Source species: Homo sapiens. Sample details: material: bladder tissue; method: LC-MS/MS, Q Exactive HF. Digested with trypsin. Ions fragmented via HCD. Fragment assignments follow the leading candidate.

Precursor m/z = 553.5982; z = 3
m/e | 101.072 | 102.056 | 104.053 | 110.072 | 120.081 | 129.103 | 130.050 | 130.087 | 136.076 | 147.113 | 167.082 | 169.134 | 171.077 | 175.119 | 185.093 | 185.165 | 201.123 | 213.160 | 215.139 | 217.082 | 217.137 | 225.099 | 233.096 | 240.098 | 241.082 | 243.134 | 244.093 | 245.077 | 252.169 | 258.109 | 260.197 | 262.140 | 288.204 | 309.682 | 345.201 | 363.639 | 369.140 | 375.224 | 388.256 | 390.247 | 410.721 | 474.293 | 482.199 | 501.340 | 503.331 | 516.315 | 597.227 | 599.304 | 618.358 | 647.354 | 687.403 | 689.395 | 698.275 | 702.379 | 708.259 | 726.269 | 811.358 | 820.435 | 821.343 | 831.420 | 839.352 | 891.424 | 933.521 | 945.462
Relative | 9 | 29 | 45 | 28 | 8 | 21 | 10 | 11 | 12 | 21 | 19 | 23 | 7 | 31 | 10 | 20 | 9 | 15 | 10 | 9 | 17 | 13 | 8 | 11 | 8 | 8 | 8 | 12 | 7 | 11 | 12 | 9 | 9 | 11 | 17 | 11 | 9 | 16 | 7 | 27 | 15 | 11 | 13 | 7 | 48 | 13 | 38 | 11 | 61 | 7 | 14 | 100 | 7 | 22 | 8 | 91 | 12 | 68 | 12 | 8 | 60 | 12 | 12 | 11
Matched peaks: Q immonium at 101.072 | E immonium at 102.056 | M immonium at 104.053 | H immonium at 110.072 | y1 at 175.119 | int IS at 201.123 | int EL-28 at 215.139 | int SE at 217.082 | b2 at 225.099 | int EQ-18 at 240.098 | int EL at 243.134 | int QD at 244.093 | int DE at 245.077 | y4^2+ at 252.169 | int EQ at 258.109 | y5^2+ at 309.682 | y6^2+ at 345.201 | b6^2+ at 363.639 | y3 at 390.247 | y7^2+ at 410.721 | b4 at 482.199 | y4 at 503.331 | b5 at 597.227 | y5 at 618.358 | y6 at 689.395 | a6 at 698.275 | b6-18 at 708.259 | b6 at 726.269 | a7 at 811.358 | y7 at 820.435 | b7-18 at 821.343 | b7 at 839.352 | y8 at 933.521
Best hit: HSEQDELMADISKR
ID confidence: 0.70
Lower-ranked matches: HSEQN[Deamidated]ELMADISKR 0.20